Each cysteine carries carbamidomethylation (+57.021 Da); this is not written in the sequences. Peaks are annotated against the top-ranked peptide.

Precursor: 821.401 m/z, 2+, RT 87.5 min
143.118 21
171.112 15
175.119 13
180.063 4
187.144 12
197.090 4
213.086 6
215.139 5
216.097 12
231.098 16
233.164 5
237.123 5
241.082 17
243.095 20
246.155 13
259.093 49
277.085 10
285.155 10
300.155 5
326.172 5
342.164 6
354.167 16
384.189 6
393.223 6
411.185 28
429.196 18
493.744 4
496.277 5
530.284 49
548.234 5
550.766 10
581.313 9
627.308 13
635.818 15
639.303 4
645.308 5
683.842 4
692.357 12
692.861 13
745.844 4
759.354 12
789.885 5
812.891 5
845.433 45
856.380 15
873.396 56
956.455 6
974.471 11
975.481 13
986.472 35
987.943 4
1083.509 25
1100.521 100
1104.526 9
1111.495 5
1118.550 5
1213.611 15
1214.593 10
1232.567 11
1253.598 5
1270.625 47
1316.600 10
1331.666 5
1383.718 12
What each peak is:
- 175.119: y(1) +R
- 246.155: y(2) +A
- 393.223: y(3) +F
- 530.284: y(4) +H
- 645.308: y(5) +D
- 759.354: y(6) +N
- 873.396: y(7) +N
- 986.472: y(8) +L
- 493.744: y(8)++
- 1100.521: y(9) +N
- 550.766: y(9)++
- 1213.611: y(10) +I
- 1270.625: y(11) +G
- 635.818: y(11)++
- 1383.718: y(12) +I
- 692.357: y(12)++
- 259.093: b(2) +EE
- 429.196: b(4) +IG
- 627.308: y(5)-H2O
- 856.380: y(7)-NH3
- 1083.509: y(9)-NH3
- 1253.598: y(11)-NH3
- 683.842: y(12)-NH3++
- 241.082: b(2)-H2O
- 354.167: b(3)-H2O
- 411.185: b(4)-H2O
- 639.303: b(6)-NH3
- 1232.567: b(11)-NH3
- 231.098: a(2)
- 812.891: precursor-NH3++
- 143.118: internal-IG-CO
- 171.112: internal-IG
- 285.155: internal-GIN
- 300.155: internal-EIG
- 692.861: y(12)++ iso1
Possible peptides: {"EEIGINLNNDHFAR": "99%"}
PTMs: none | Calculated monoisotopic mass: 1640.7907 Da | Bonds covered: 12 of 13 | Protein match: Cyclic nucleotide-binding domain-containing protein (B9G79_04845, A0A1Z3N652) | Species: Bdellovibrio bacteriovorus

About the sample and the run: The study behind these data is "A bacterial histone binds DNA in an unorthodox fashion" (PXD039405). Conditions of this sample: organism: Bdellovibrio bacteriovorus; material: cells; extract: whole cell extract; method: Q Exactive, HCD, 120 min gradient. The enzyme used for digestion was trypsin. Fragmentation by HCD.